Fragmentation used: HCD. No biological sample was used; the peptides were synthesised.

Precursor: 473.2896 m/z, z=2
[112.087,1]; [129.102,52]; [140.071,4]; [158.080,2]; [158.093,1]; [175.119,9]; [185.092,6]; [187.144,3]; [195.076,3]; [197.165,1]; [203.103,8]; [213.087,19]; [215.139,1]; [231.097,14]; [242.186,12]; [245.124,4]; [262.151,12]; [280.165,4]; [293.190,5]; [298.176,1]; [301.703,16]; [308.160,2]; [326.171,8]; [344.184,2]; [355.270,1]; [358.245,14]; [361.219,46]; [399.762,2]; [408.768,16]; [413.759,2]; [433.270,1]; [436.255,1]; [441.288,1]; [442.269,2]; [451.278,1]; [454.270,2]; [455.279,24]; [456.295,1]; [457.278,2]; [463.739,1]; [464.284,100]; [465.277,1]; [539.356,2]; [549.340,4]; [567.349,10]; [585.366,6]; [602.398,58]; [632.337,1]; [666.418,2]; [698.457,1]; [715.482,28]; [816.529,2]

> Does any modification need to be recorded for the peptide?
No modification to report.

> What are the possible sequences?
ETLKIVSR
Estimated confidence: confident, 99%

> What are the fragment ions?
- 112.087: Imm-R-NH3
- 158.093: y1-NH3
- 175.119: y1
- 187.144: int. TL-CO
- 203.103: a2
- 213.087: b2-H2O
- 215.139: int. TL
- 231.097: b2
- 242.186: int. LK
- 245.124: y2-NH3
- 262.151: y2
- 301.703: y5^2+
- 326.171: b3-H2O
- 344.184: b3
- 355.270: int. LKI
- 358.245: y6^2+
- 361.219: y3
- 399.762: y7-H2O^2+
- 408.768: y7^2+
- 454.270: b4-H2O
- 456.295: y4-H2O
- 457.278: y4-NH3
- 464.284: precursor-H2O^2+
- 567.349: b5-H2O
- 585.366: b5
- 602.398: y5
- 666.418: b6-H2O
- 698.457: y6-NH3
- 715.482: y6
- 816.529: y7

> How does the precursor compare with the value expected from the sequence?
Calculated m/z: 473.2900; error: -0.9 ppm.

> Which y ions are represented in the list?
y1, y2, y3, y5, y6 and y7.

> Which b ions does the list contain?
b2, b3 and b5.